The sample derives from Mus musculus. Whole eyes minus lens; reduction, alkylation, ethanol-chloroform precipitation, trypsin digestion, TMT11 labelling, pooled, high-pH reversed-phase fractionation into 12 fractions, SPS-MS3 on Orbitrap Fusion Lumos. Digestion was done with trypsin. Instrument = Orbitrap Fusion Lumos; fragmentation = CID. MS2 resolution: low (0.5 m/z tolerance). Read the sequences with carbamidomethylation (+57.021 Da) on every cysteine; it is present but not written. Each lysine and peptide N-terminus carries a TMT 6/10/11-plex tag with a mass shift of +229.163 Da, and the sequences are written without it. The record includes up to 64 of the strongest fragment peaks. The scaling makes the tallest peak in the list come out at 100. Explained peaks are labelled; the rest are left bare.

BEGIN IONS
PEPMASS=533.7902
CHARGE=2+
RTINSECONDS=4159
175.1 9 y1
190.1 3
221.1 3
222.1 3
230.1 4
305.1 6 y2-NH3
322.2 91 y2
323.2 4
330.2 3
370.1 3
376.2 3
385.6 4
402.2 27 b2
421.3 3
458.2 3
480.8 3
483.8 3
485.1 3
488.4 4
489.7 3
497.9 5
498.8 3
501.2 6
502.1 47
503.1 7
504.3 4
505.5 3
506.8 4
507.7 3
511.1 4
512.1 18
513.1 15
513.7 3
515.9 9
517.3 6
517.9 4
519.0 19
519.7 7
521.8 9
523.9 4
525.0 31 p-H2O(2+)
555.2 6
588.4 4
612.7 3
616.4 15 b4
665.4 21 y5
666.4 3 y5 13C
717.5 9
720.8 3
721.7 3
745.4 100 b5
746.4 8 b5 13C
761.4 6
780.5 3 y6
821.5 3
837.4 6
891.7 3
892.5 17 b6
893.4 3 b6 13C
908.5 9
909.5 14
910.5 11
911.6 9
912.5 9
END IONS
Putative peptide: GDTIEFR (99%)
Error: +0.1 ppm; Backbone bonds with an ion: 5 of 6; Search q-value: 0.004; Protein: NADH-cytochrome b5 reductase 3 (Cyb5r3, Q9DCN2); Termini: one end was not made by the enzyme; Order taken from the database: T3-I4